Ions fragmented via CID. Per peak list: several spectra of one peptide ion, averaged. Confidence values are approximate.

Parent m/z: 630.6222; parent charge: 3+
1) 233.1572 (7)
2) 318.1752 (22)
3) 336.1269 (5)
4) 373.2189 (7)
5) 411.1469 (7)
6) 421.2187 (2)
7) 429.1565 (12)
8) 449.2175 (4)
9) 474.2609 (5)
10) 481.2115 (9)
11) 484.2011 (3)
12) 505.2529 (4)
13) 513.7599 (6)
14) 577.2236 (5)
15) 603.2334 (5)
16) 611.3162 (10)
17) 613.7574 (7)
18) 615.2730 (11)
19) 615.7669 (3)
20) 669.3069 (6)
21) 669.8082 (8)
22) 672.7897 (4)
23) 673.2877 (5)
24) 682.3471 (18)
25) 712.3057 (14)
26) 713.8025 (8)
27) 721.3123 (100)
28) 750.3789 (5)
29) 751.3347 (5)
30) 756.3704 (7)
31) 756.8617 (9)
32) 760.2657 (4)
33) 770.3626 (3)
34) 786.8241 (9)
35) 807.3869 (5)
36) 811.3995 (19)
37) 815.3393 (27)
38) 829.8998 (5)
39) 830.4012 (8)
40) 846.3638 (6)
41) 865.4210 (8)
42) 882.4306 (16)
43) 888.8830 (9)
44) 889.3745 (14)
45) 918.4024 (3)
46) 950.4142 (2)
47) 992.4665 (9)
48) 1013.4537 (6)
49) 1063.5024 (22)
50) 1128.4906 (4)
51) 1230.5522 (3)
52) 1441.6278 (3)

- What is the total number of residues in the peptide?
  Residues: 18.

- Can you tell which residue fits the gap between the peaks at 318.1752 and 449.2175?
  Spacing 131.0423 -> methionine (M), residue mass 131.0405.

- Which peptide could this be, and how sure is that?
  LFGMPDTDMAEAHNAAAK
Reliability: 99%

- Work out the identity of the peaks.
  a2 233.1572
b3 318.1752
internal FGM 336.1269
a4 421.2187
internal PDTD 429.1565
b4 449.2175
y5 474.2609
y6 611.3162
y12^2 615.2730
y12^2 iso1 615.7669
y13^2 672.7897
y13^2 iso1 673.2877
y7 682.3471
y14-18^2 712.3057
y14^2 721.3123
y15^2 786.8241
y8 811.3995
y16^2 815.3393
y9-17 865.4210
y9 882.4306
y17^2 888.8830
y17^2 iso1 889.3745
y10 1013.4537
y11 1128.4906
y14 1441.6278

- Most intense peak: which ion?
  The signal at m/z 721.3123 is annotated y14^2: the last 14 residues (PDTDMAEAHNAAAK), charge 2+.